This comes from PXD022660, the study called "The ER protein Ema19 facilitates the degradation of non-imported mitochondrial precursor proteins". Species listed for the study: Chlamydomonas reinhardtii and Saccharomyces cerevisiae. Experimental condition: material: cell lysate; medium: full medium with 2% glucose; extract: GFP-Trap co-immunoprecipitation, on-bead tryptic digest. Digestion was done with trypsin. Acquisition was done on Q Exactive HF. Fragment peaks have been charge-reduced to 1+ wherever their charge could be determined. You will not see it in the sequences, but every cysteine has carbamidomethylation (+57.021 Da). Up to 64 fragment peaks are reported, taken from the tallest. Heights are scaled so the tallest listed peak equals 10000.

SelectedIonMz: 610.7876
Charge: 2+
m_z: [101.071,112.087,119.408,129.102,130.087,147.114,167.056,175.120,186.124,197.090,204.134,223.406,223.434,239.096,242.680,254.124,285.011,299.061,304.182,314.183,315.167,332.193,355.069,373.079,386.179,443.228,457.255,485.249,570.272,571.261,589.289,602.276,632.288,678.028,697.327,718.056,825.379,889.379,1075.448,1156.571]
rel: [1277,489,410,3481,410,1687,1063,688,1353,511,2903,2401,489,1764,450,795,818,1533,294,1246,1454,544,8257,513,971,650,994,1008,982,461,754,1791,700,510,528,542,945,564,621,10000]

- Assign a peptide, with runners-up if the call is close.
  {"NRDVM(+15.99)EQQGK": "99%"}

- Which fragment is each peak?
  101.071: imm. Q | 112.087: imm. R-NH3 | 129.102: y_1-H2O | 130.087: y_1-NH3 | 147.114: y_1 | 186.124: y_2-H2O | 204.134: y_2 | 254.124: b_2-NH3 | 314.183: y_3-H2O | 315.167: y_3-NH3 | 332.193: y_3 | 386.179: b_3 | 443.228: y_4-NH3 | 457.255: a_4 | 485.249: b_4 | 589.289: y_5 | 602.276: precursor-NH3++ | 632.288: b_5 | 697.327: b_6-CH4SO | 889.379: b_7

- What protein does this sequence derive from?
  Threonine--tRNA ligase, cytoplasmic (THS1, P04801, Saccharomyces cerevisiae), residues 698 to 707.

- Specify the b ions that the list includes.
  b3, b4, b5 and b7.